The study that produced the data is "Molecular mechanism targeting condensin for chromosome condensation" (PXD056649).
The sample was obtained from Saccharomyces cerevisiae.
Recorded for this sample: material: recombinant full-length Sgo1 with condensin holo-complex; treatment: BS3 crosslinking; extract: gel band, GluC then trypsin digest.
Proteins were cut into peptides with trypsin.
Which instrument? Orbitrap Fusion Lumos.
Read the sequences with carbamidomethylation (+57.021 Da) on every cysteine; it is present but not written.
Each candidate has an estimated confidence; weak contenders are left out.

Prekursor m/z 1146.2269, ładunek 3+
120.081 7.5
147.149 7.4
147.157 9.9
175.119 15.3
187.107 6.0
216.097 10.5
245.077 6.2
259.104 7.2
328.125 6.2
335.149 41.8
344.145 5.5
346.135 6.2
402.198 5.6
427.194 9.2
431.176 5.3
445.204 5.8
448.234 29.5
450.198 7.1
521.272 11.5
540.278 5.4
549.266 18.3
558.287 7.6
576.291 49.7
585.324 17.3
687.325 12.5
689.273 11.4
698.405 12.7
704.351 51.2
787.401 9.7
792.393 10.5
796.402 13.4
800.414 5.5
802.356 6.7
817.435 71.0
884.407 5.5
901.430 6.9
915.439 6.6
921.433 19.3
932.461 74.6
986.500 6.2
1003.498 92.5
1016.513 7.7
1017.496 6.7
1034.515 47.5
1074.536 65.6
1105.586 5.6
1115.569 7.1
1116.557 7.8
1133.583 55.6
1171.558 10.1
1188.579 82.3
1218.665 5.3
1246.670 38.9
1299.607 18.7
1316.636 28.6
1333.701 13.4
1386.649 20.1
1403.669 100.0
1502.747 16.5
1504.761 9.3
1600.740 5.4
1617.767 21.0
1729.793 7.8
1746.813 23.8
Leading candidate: FSTNVKDEIVLSGNSVEDVSQNAADLQQICR
Certainty: 0.99
Modified residues: only the fixed ones; Molecular formula: C143H234N42O54S; Calculated mass: 3435.6576 Da; Mass error: +0.4 ppm; Backbone bonds with an ion: 25 of 30; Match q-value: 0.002; Measured neutral mass: 3435.659 Da; Termini: one end was not made by the enzyme
Explained peaks:
120.081 7.5 (immonium F)
147.149 7.4 (unassigned)
147.157 9.9 (unassigned)
175.119 15.3 (y1)
187.107 6.0 (internal SV)
216.097 10.5 (internal TN)
245.077 6.2 (internal DE)
259.104 7.2 (internal SGN)
328.125 6.2 (unassigned)
335.149 41.8 (y2)
344.145 5.5 (internal VED)
346.135 6.2 (internal SGNS)
402.198 5.6 (internal STNV)
427.194 9.2 (unassigned)
431.176 5.3 (internal SVED)
445.204 5.8 (unassigned)
448.234 29.5 (y3)
450.198 7.1 (b4)
521.272 11.5 (a5)
540.278 5.4 (unassigned)
549.266 18.3 (b5)
558.287 7.6 (b10-H2O(2+))
576.291 49.7 (y4)
585.324 17.3 (unassigned)
687.325 12.5 (y5-NH3)
689.273 11.4 (unassigned)
698.405 12.7 (unassigned)
704.351 51.2 (y5)
787.401 9.7 (b15-H2O(2+))
792.393 10.5 (b7)
796.402 13.4 (b15(2+))
800.414 5.5 (y6-NH3)
802.356 6.7 (unassigned)
817.435 71.0 (y6)
884.407 5.5 (unassigned)
901.430 6.9 (unassigned)
915.439 6.6 (y7-NH3)
921.433 19.3 (b8)
932.461 74.6 (y7)
986.500 6.2 (unassigned)
1003.498 92.5 (y8)
1016.513 7.7 (b9-H2O)
1017.496 6.7 (b19(2+))
1034.515 47.5 (b9)
1074.536 65.6 (y9)
1105.586 5.6 (a10)
1115.569 7.1 (b10-H2O)
1116.557 7.8 (b10-NH3)
1133.583 55.6 (b10)
1171.558 10.1 (y10-NH3)
1188.579 82.3 (y10)
1218.665 5.3 (a11)
1246.670 38.9 (b11)
1299.607 18.7 (y11-NH3)
1316.636 28.6 (y11)
1333.701 13.4 (b12)
1386.649 20.1 (y12-NH3)
1403.669 100.0 (y12)
1502.747 16.5 (y13)
1504.761 9.3 (b14)
1600.740 5.4 (y14-NH3)
1617.767 21.0 (y14)
1729.793 7.8 (y15-NH3)
1746.813 23.8 (y15)